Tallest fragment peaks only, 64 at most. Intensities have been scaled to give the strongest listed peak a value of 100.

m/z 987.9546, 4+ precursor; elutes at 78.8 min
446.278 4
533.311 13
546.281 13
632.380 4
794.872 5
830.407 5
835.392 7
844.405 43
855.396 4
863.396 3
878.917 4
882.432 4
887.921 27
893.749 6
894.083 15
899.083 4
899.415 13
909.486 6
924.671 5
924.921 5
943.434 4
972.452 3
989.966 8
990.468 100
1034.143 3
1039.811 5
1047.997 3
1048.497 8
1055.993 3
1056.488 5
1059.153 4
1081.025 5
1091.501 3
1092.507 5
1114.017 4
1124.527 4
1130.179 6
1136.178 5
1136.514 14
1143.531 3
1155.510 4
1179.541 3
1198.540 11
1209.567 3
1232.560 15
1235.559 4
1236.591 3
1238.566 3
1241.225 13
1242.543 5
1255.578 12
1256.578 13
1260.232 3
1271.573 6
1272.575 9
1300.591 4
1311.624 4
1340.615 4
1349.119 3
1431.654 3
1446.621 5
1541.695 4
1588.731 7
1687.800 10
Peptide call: VSAPPGSSAQQNMPPQMM(+15.99)GGPIQASAEVAQQGTMWQGR, carrying a sodium ion in place of a proton (+21.982 Da) at an undetermined site, long shot, 15% / VSAPPGSSAQQNMPPQM(+15.99)MGGPIQASAEVAQQGTMWQGR with a sodium ion in place of a proton (+21.982 Da) (unlocalised), long shot, 15% / VSAPPGSSAQQNM(+15.99)PPQMMGGPIQASAEVAQQGTMWQGR + a sodium ion in place of a proton (+21.982 Da) (site open), long shot, 10%
Peak annotations, assuming the first: 546.281: y4+ | 835.392: y7+ | 1091.501: y9+ | 990.468: y18++ | 882.432: b10+ | 1124.527: b12+ | 1255.578: b13+ | 1238.566: b13-NH3+ | 1431.654: b15-H2O+ | 1256.578: b13+ isotope

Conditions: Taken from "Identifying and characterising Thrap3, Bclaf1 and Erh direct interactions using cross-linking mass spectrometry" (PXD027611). The origin of the sample is Mus musculus. Nuclear extract anti-ARID1A IP on Protein G Dynabeads, on-bead DSSO cross-linking, Tris quench, LysC/trypsin digestion, high-pH reversed-phase fractionation (8 fractions), nanoLC C18 Orbitrap Lumos, CID-MS2/MS3 targeted on DSSO mass difference. Conditions of this sample: strain: mouse embryonic stem cells; material: nuclear extract; treatment: DSSO cross-linking; extract: anti-ARID1A immunoprecipitation, high-pH reversed-phase fractionated. Digestion: trypsin. The instrument in this experiment was Orbitrap Fusion Lumos; ions were fragmented by CID.